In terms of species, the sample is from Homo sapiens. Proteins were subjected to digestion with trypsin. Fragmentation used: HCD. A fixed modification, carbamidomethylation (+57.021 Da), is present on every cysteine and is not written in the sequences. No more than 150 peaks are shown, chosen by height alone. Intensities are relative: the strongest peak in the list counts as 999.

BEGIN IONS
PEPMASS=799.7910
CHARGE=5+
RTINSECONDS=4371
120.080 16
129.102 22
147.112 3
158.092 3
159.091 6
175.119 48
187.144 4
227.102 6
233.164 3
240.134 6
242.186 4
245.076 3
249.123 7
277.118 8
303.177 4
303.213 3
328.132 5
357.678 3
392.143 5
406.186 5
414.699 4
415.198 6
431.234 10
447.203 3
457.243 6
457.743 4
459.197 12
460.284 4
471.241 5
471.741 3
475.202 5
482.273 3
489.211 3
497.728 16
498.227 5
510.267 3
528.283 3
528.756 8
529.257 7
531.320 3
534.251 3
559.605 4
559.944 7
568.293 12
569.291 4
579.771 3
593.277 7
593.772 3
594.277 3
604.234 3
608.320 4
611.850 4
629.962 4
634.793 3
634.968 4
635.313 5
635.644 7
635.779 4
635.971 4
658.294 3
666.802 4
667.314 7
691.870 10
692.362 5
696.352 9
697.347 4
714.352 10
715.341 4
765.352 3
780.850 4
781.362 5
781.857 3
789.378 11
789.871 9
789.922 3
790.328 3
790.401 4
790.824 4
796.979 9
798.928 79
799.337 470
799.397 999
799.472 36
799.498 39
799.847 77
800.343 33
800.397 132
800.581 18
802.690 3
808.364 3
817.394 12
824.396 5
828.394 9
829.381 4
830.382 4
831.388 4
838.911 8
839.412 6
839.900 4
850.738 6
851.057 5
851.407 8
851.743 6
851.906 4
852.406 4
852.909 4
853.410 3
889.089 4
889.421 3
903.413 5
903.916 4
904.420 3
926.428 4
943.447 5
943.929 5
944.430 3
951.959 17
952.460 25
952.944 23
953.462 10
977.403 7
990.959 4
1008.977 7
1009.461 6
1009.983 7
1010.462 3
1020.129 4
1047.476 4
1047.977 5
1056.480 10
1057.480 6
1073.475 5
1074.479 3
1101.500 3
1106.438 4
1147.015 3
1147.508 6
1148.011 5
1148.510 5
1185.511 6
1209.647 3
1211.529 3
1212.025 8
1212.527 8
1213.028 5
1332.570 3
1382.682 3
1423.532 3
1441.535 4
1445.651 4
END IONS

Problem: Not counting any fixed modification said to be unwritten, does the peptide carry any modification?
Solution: The answer is no.

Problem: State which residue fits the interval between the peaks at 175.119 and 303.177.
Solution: Between the peaks lies a gap of 128.058, matching glutamine (Q), for which the residue mass is 128.059.

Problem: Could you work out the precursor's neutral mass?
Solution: The calculation (m/z − 1.00728) × 5 returns 3993.919 Da.

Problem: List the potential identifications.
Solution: RKGGEADNLDEFLKEFENPEVPREDQQQQHQQR 0.99

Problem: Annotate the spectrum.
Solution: 800.397 a8, 175.119 y1, 952.460 y7, 951.959 y15^2, 120.080 F immonium, 568.293 y4, 789.378 y12^2, 714.352 b7, 953.462 y7+i, 431.234 y3, 696.352 y5, 828.394 b8, 528.756 b10^2, 838.911 y13^2, 593.277 b11^2, 559.944 y13^3+i, 1008.977 y16^2, 529.257 b10^2+i, 839.412 y13^2+i, 850.738 y20^3, 943.447 y15-NH3^2, 471.241 b9^2, 406.186 b8-NH3^2, 392.143 DEF internal, 498.227 PRED internal, 303.177 y2, 666.802 b12^2, 414.699 b8^2, 569.291 y4+i, 634.968 y15^3, 559.605 y13^3, 357.678 b7^2, 528.283 b5, 534.251 KEFE internal, 471.741 b9^2+i, 482.273 EVPR internal, 658.294 b12-NH3^2, 158.092 y1-NH3